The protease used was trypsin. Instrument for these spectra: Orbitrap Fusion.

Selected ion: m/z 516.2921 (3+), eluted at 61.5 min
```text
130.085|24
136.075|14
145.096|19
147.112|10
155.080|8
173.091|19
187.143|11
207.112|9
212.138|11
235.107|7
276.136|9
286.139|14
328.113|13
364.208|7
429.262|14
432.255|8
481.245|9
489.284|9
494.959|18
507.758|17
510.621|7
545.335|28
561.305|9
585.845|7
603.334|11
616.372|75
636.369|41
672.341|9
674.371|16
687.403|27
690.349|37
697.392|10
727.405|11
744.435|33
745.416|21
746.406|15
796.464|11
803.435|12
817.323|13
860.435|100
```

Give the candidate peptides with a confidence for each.
M[Oxidation]KTLAELQAIREK (confidence 99%)

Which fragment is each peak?
y1: 147.112
y3: 432.255
y4: 545.335
y5: 616.372
y6: 744.435
y7(2+): 429.262
y10(2+): 585.845
b2: 276.136
b5: 561.305
b6: 690.349
b7: 803.435
b11(2+): 636.369
y1-NH3: 130.085
y6-NH3: 727.405
y6-NH3(2+): 364.208
b2-CH4SO: 212.138
b6-H2O: 672.341
prec-CH4SO(3+): 494.959
prec-NH3(3+): 510.621

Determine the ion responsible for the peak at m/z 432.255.
At m/z 432.255 the ion is y3, which denotes the last 3 residues (REK), charge 1+.

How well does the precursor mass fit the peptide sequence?
The expected m/z is 516.2922, making the error -0.3 ppm.

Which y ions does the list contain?
y1, y3, y4, y5, y6, y7 and y10.